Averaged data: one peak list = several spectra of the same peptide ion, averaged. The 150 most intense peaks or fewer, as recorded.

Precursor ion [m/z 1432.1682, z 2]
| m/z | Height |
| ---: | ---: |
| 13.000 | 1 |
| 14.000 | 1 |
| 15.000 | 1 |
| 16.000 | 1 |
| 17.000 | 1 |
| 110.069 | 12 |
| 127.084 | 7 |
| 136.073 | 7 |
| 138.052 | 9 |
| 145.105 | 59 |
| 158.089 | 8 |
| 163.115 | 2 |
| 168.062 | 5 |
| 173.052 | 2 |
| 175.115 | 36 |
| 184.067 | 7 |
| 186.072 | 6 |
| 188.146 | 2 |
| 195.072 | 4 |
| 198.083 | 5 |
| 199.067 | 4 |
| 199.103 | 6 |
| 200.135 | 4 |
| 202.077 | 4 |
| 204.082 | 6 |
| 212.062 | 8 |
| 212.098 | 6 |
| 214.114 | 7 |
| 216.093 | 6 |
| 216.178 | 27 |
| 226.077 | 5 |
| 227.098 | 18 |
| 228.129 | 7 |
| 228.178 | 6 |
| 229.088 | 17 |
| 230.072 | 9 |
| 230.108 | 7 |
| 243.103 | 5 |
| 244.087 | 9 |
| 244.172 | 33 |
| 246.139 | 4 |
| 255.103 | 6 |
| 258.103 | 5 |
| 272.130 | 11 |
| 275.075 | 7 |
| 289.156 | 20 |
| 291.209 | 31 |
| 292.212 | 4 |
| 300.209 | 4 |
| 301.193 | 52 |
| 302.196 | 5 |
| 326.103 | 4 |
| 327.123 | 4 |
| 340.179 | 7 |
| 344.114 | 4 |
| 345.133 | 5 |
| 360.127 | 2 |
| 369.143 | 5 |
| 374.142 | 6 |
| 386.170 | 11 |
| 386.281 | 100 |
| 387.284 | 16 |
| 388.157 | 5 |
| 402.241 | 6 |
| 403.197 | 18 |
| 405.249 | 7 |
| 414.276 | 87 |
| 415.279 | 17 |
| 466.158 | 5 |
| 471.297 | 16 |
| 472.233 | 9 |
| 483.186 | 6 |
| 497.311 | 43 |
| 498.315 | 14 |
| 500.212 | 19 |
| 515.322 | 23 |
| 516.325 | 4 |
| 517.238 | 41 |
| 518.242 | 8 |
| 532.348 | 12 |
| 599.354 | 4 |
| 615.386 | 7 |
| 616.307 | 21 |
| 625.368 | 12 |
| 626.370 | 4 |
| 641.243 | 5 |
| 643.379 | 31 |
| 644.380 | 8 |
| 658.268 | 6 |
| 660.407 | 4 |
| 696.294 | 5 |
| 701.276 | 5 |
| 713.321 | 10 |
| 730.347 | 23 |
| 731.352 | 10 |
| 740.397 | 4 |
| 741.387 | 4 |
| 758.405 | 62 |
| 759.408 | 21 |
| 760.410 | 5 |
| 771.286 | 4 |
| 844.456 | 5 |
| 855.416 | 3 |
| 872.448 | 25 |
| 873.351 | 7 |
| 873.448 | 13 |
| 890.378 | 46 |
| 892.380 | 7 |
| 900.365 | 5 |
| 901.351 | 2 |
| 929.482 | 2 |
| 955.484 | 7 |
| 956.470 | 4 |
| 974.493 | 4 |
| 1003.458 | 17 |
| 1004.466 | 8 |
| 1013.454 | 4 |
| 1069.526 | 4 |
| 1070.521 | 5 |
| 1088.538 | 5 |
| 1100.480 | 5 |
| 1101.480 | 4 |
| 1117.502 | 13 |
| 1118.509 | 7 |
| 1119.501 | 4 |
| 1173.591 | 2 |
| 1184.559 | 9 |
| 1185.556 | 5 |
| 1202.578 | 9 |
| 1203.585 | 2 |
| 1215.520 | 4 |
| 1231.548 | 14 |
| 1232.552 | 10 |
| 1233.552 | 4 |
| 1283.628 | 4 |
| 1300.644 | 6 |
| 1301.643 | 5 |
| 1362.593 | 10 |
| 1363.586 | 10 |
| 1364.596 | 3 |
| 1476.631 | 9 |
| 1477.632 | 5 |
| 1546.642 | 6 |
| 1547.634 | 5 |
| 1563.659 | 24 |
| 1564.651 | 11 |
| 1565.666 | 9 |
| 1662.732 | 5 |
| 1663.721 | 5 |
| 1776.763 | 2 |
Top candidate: [iTRAQ4plex]-VGITQDNTNNVSNMNNIC[Carbamidomethyl]NVNNNR
Certainty: very high, 99%
Formula: C109[13C]3H187N40[15N]O43S2 | Calculated mass: 2862.3219 Da
Fragment matches:
* 145.105 = intact tag
* 158.089 = y1-NH3
* 175.115 = y1
* 184.067 = internal-SN-H2O
* 198.083 = internal-NT-H2O
* 200.135 = internal-NI-CO
* 202.077 = internal-SN
* 212.098 = internal-TQ-H2O
* 214.114 = internal-NV
* 216.093 = internal-NT
* 216.178 = a1
* 228.129 = internal-NI
* 229.088 = internal-NN
* 230.072 = internal-DN
* 230.108 = internal-TQ
* 244.087 = internal-QD
* 244.172 = b1
* 272.130 = y2-NH3
* 275.075 = internal-C[Carbamidomethyl]N
* 289.156 = y2
* 301.193 = b2
* 302.196 = b2+i
* 327.123 = internal-TQD-H2O
* 345.133 = internal-TQD
* 360.127 = internal-NMN
* 374.142 = internal-C[Carbamidomethyl]NV
* 386.170 = y3-NH3
* 386.281 = a3
* 387.284 = a3+i
* 388.157 = internal-NIC[Carbamidomethyl]
* 403.197 = y3
* 414.276 = b3
* 415.279 = b3+i
* 497.311 = b4-H2O
* 498.315 = b4-H2O+i
* 500.212 = y4-NH3
* 515.322 = b4
* 516.325 = b4+i
* 517.238 = y4
* 518.242 = y4+i
* 615.386 = a5
* 616.307 = y5
* 625.368 = b5-H2O
* 626.370 = b5-H2O+i
* 643.379 = b5
* 644.380 = b5+i
* 713.321 = y6-NH3
* 730.347 = y6
* 731.352 = y6+i
* 740.397 = b6-H2O
* 741.387 = b6-NH3
* 758.405 = b6
* 759.408 = b6+i
* 760.410 = b6+2i
* 844.456 = a7
* 855.416 = b7-NH3
* 872.448 = b7
* 873.351 = y7-NH3
* 873.448 = b7+i
* 890.378 = y7
* 955.484 = b8-H2O
* 956.470 = b8-NH3
* 1003.458 = y8
* 1004.466 = y8+i
* 1069.526 = b9-H2O
* 1070.521 = b9-NH3
* 1100.480 = y9-NH3
* 1101.480 = y9-NH3+i
* 1117.502 = y9
* 1118.509 = y9+i
* 1119.501 = y9+2i
* 1184.559 = b10-NH3
* 1185.556 = b10-NH3+i
* 1231.548 = y10
* 1232.552 = y10+i
* 1233.552 = y10+2i
* 1283.628 = b11-NH3
* 1300.644 = b11
* 1301.643 = b11+i
* 1362.593 = y11
* 1363.586 = y11+i
* 1364.596 = y11+2i
* 1476.631 = y12
* 1477.632 = y12+i
* 1546.642 = y13-NH3
* 1547.634 = y13-NH3+i
* 1563.659 = y13
* 1564.651 = y13+i
* 1565.666 = y13+2i
* 1662.732 = y14
* 1663.721 = y14+i
* 1776.763 = y15

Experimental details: Species of origin: Plasmodium falciparum. Fragmented by HCD.